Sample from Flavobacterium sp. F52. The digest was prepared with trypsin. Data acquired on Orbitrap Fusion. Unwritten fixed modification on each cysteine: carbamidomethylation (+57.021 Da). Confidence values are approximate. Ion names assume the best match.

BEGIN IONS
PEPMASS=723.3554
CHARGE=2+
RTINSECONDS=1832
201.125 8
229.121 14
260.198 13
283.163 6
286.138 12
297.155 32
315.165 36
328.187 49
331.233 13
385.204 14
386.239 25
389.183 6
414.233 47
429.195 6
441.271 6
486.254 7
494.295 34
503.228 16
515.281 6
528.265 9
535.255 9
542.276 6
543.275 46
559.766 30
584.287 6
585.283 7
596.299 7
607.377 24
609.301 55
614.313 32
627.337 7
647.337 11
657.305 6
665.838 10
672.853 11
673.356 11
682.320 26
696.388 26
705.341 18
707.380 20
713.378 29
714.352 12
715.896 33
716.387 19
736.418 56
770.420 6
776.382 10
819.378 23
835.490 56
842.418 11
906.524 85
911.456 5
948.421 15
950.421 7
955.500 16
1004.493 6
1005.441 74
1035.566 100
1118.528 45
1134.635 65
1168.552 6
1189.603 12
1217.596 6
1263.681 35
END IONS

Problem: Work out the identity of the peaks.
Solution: 201.125: a2; 229.121: b2; 328.187: b3; 389.183: y3-NH3; 441.271: b4; 503.228: y8++; 535.255: y4; 559.766: y9++; 609.301: y10++; 627.337: b6; 665.838: y11++; 682.320: y5; 714.352: prec-H2O++; 819.378: y6; 911.456: b8; 948.421: y7; 1005.441: y8; 1118.528: y9; 1168.552: b10; 1217.596: y10

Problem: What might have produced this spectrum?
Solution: DIVLGEHFEQMK
Estimated confidence: secure